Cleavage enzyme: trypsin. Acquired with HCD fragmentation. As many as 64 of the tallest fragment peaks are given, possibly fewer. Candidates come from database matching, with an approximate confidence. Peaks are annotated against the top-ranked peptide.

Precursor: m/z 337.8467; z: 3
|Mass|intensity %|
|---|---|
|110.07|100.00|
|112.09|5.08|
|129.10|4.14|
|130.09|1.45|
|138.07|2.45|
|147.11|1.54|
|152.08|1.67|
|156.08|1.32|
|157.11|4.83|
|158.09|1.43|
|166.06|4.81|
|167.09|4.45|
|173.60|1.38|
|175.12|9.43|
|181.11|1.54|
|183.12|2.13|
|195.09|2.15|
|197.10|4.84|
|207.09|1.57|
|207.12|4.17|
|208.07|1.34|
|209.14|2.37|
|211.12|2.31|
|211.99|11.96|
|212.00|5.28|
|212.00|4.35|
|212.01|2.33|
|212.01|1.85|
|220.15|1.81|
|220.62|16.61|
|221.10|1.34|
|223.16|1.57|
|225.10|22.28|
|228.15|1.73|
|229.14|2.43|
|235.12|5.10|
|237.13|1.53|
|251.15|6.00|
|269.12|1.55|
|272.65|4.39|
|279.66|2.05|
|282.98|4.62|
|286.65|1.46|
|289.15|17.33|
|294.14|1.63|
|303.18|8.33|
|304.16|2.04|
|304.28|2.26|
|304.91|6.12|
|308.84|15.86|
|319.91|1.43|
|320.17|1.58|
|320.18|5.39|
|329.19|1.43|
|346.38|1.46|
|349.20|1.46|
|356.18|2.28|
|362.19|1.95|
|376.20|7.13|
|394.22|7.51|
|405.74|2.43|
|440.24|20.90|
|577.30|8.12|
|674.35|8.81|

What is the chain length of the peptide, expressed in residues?
Residue count: 8.

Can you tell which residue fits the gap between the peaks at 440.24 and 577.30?
The spacing comes out at 137.06. That corresponds to histidine (H), residue mass 137.06.

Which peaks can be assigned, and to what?
110.07: H immonium, 112.09: R-NH3 immonium, 157.11: y1-H2O, 158.09: y1-NH3, 175.12: y1, 197.10: a2, 207.09: b2-H2O, 207.12: internal-PH-CO, 220.62: y3++, 223.16: internal-HL-CO, 225.10: b2, 235.12: internal-PH, 251.15: internal-HL, 286.65: b5++, 289.15: y4++, 303.18: y2, 308.84: y7+++, 320.17: b3-H2O, 394.22: y6++, 440.24: y3, 577.30: y4, 674.35: y5

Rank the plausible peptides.
SHLPHHQR - 0.99